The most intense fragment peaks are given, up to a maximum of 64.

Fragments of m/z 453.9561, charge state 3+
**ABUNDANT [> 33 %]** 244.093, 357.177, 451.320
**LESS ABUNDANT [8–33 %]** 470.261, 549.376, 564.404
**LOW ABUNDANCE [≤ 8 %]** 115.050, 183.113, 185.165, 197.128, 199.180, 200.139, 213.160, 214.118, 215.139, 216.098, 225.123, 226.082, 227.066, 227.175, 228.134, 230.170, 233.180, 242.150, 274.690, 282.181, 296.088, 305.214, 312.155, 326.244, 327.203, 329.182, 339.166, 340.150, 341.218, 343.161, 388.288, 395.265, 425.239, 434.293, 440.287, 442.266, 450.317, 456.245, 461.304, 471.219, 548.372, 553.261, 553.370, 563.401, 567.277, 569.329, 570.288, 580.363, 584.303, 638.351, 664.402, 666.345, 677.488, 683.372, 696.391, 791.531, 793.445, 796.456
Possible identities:
1. DQLIVNLLK(tmtpro) | 99%
PTMs: a TMTpro tag on K9; Elemental formula: C56[13C]7H111N13[15N]2O17; Calculated mass: 1358.8458 Da; Intensity explained: 80%; Cleavages seen: 7 of 8; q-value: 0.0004; Neutral mass: 1358.846 Da
Marked peaks:
451.320,y1
357.177,b3
244.093,b2
564.404,y2
470.261,b4
327.203,internal IVN
199.180,internal LI-CO
569.329,b5
227.175,internal LI
214.118,internal VN
227.066,b2-NH3
796.456,b7
305.214,intact tag
340.150,b3-NH3
683.372,b6
200.139,internal NL-CO
677.488,y3
440.287,internal LIVN
442.266,a4
228.134,internal NL
213.160,internal IV
185.165,internal IV-CO
226.082,b2-H2O
791.531,y4
666.345,b6-NH3
434.293,y1-NH3
339.166,b3-H2O
326.244,internal LIV
329.182,a3
216.098,a2
341.218,internal NLL
242.150,internal QL

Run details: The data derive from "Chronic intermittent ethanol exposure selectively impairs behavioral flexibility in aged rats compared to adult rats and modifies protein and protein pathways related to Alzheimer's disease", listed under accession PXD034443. The sample is from Rattus norvegicus. The sample: material: hippocampus; time: young adult (8 weeks old at start); tmt mix: ethanol gavage and water gavage rats; fraction: 6. Proteins were digested with trypsin. Data were collected on Q Exactive HF.